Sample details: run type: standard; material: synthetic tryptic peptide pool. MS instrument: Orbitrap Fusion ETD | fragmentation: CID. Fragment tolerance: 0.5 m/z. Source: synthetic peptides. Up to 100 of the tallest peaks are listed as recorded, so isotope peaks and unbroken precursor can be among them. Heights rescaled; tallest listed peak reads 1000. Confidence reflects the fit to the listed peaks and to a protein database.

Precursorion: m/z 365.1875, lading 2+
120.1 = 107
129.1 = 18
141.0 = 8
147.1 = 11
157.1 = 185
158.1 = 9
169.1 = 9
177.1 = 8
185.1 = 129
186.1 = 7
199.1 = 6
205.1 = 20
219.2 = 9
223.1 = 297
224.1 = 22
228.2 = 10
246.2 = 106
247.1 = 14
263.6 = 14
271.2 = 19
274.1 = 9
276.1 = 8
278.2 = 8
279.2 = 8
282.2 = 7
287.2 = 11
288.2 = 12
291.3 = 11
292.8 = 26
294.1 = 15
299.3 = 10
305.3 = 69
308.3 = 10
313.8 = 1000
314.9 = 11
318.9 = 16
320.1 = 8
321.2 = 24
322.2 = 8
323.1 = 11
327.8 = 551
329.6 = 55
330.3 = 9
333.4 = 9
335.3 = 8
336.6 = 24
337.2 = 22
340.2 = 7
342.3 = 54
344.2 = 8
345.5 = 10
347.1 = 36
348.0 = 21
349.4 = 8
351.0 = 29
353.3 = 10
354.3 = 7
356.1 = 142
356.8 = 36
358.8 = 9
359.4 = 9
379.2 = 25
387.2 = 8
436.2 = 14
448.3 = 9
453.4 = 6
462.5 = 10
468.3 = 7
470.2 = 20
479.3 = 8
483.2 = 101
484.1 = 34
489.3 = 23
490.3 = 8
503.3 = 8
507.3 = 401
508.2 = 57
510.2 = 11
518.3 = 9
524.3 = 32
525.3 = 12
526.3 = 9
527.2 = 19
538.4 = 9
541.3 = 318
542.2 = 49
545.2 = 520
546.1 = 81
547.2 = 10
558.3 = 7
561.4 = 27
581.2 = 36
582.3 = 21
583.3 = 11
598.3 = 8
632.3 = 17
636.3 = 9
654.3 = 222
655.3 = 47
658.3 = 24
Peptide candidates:
  ALGHGAFG (confidence 99%)
Molecular formula: C33H48N10O9; Calculated mass: 728.3606 Da; Termini: one end was not made by the enzyme
Marked peaks: 120.1 (imm. F); 157.1 (a2); 185.1 (b2); 223.1 (y2); 327.8 (b7++); 329.6 (y7++); 356.1 (prec-H2O++); 379.2 (b4); 470.2 (y5-H2O); 489.3 (b6-H2O); 490.3 (b6-H2O isotope); 507.3 (b6); 508.2 (b6 isotope); 545.2 (y6); 546.1 (y6 isotope); 654.3 (b7); 655.3 (b7 isotope); 658.3 (y7)